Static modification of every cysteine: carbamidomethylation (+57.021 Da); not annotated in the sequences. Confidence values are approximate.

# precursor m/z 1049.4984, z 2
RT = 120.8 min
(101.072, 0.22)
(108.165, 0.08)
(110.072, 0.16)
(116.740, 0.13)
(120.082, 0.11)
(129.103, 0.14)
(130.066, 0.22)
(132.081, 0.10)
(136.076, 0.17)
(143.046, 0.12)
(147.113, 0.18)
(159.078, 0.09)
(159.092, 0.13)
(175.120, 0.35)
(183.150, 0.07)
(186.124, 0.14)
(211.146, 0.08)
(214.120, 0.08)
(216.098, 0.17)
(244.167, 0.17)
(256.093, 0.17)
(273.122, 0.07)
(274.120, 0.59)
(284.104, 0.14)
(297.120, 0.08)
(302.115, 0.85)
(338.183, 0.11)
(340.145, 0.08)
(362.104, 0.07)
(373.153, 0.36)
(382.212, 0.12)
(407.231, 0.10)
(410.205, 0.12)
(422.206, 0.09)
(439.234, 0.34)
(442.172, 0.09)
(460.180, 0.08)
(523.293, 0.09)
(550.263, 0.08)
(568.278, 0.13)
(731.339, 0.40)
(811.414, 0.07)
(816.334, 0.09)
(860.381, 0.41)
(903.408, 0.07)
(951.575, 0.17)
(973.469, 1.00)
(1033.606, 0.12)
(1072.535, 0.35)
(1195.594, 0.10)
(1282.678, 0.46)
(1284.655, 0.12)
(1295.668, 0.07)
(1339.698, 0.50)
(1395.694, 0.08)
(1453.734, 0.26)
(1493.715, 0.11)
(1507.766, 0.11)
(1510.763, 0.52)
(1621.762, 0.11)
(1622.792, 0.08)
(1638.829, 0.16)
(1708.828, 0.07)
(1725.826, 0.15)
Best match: DWASQGNGPLVLEYETYR (confidence 0.99)
Mods: none; Precursor mass error: +0.9 ppm; Share of listed intensity explained: 71%; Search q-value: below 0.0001; Observed mass: 2096.982 Da; Residues the ladder does not order: D1-W2, P9-L10
Identified fragments: 175.120: y1 | 338.183: y2 | 439.234: y3 | 568.278: y4 | 731.339: y5 | 860.381: y6 | 973.469: y7 | 1072.535: y8 | 1282.678: y10 | 1339.698: y11 | 1453.734: y12 | 1510.763: y13 | 1638.829: y14 | 302.115: b2 | 373.153: b3 | 460.180: b4 | 816.334: b8 | 422.206: y3-NH3 | 550.263: y4-H2O | 1493.715: y13-NH3 | 811.414: y14-NH3++ | 1708.828: y15-NH3 | 284.104: b2-H2O | 442.172: b4-H2O | 274.120: a2 | 159.078: internal-AS | 183.150: internal-PL-CO | 211.146: internal-PL | 216.098: internal-SQ | 273.122: internal-SQG | 382.212: internal-NGPL | 101.072: Q immonium | 136.076: Y immonium | 159.092: W immonium

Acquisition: Sample species: Candida albicans. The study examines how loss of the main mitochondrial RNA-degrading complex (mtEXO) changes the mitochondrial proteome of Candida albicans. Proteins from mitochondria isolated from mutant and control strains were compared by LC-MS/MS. Digest: trypsin. Instrument and fragmentation method: LTQ Orbitrap Elite, HCD.